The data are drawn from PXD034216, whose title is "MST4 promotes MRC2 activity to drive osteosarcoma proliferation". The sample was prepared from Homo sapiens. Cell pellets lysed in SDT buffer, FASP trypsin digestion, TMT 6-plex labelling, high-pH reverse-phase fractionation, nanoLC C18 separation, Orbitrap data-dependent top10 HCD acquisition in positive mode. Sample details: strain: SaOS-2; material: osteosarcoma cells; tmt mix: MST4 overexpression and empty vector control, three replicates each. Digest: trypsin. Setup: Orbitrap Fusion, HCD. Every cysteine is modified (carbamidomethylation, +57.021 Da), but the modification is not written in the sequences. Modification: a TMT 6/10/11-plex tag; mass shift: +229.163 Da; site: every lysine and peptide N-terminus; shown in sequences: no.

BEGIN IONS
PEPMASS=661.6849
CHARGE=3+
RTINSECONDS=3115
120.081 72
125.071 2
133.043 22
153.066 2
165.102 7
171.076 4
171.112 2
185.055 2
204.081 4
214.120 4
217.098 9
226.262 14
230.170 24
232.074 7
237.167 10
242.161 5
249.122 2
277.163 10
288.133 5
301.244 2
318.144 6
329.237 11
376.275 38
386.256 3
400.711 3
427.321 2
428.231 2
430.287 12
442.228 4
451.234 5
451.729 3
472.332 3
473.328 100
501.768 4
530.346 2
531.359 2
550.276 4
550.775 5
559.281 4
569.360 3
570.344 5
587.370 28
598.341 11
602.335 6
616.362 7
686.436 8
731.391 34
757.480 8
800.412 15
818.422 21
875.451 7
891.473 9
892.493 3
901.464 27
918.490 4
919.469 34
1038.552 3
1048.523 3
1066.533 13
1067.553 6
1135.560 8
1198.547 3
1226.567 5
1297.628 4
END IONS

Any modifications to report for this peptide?
No reportable modification.

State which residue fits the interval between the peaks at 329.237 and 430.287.
They sit 101.050 apart, and that matches threonine (T) (residue mass 101.048).

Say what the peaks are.
376.275	y1
473.328	y2
237.167	y2++
587.370	y3
686.436	y4
757.480	y5
329.237	b1
430.287	b2
616.362	b3
731.391	b4
818.422	b5
919.469	b6
1066.533	b7
1226.567	b8
569.360	y3-H2O
570.344	y3-NH3
800.412	b5-H2O
901.464	b6-H2O
1048.523	b7-H2O
301.244	a1
891.473	a6
171.112	AV internal
204.081	CA-CO internal
214.120	VN internal
232.074	CA internal
249.122	TF internal
288.133	TW internal
120.081	imm F
133.043	imm C(cam)
230.170	tag ion

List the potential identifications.
1. VTWDSTFCAVNPK	99%

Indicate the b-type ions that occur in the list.
b1, b2, b3, b4, b5, b6, b7 and b8.

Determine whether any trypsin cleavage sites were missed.
No missed cleavages.

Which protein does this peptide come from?
Coronin-1B (CORO1B, Q9BR76), residues 34 to 46.

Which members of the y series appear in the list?
y1, y2, y3, y4 and y5.